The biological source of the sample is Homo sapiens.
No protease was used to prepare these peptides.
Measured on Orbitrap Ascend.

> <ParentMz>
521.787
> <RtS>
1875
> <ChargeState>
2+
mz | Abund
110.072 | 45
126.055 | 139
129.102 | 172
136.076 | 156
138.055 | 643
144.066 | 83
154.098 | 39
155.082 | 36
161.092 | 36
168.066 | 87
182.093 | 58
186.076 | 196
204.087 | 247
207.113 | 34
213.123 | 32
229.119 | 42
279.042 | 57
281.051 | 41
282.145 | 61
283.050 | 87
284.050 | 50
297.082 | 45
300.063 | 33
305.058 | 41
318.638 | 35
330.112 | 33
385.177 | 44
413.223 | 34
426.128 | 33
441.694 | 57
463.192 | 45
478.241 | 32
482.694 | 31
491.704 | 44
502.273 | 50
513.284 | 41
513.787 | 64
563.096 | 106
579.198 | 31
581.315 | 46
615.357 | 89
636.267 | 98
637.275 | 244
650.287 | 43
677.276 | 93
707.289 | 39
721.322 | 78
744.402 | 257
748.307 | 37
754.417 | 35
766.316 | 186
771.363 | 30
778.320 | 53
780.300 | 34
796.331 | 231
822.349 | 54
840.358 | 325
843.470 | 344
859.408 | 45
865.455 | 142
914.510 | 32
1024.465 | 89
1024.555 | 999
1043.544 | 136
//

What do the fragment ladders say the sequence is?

The precursor ion at m/z 521.787 carries charge 2+, so its neutral mass is 1041.559 Da.

y-ion ladder, read starting at the C-terminus, from H2O plus a proton (19.018):
y2 161.092: +142.074 = tentatively A + A
y ion 502.273: +341.181 = an unresolved gap
y ion 615.357: +113.084 = L/I
y ion 744.402: +129.045 = E
y ion 843.470: +99.068 = V
y ion 914.510: +71.040 = A
Intact peptide (MH+) less the final y ion: 128.06 = Q

Combined: QAVEL(341.181 Da)(142.074 Da). These steps give only the mass of each gap. L is written for L/I.

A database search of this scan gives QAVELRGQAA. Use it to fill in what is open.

RGQ accounts for the 341.181 gap (calc. 341.181).
AA accounts for the 142.074 gap (calc. 142.074).
Total: 1041.557 Da calculated, 1041.559 Da from the precursor.

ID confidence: 0.99
Peak identities:
843.470	y8
744.402	y7
865.455	b8-NH3
615.357	y6
282.145	b3-NH3
182.093	b2-H2O
502.273	y5
161.092	y2
754.417	b7
914.510	y9